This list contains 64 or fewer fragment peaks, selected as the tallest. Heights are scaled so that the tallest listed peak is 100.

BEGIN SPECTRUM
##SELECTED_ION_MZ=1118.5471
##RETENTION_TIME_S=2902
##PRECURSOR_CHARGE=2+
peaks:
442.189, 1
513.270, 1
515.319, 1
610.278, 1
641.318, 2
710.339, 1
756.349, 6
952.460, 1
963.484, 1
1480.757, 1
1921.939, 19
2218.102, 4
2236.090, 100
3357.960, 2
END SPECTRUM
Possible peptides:
#1 TGGVPTQDPAPQEETGGVSALPK, probability 0.60
Observed mass: 2235.080 Da
Assigned peaks: 515.32 y5 | 1480.76 y15 | 1921.94 y19 | 513.27 b6 | 641.32 b7 +Q | 756.35 b8 +D | 952.46 y19-H2O(2+) | 2236.09 parent | 442.19 int. PTQD | 610.28 int. PTQDPA

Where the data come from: Sample source (organism): Bos taurus. Digestion: trypsin. Mass spectrometer: timsTOF Pro.